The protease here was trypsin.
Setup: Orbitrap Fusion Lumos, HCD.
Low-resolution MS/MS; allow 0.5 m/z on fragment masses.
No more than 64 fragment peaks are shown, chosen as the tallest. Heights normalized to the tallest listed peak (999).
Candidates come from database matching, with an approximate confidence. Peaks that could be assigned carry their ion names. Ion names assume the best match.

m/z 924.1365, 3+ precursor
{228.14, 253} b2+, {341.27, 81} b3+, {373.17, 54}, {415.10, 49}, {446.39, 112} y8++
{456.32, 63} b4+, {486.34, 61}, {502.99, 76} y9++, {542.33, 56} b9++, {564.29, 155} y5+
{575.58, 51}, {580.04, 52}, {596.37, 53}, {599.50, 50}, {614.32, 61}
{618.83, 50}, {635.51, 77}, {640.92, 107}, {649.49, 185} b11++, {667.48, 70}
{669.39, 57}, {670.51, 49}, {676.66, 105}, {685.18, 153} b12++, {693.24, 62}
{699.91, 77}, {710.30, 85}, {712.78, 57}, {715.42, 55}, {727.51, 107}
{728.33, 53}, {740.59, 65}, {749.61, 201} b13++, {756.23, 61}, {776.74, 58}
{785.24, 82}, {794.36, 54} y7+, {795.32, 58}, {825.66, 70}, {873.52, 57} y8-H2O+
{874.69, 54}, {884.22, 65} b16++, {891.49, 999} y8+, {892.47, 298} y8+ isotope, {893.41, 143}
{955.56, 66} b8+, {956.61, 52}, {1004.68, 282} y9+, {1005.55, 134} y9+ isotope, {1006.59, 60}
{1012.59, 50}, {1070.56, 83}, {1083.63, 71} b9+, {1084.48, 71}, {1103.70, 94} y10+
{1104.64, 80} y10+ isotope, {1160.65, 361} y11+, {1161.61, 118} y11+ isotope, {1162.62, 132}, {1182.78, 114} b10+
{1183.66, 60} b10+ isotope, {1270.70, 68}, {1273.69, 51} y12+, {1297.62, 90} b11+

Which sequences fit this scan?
{"VQLDQNKEQVDAELGVLPTESAQMK": 0.99}

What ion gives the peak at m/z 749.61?
m/z: 749.61 | Ion: b13++ | Description: the first 13 residues (VQLDQNKEQVDAE), charge 2+

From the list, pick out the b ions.
b2, b3, b4, b8, b9, b10, b11, b12, b13 and b16.

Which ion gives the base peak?
That peak, m/z 891.49, is y8+: the last 8 residues (PTESAQMK), charge 1+.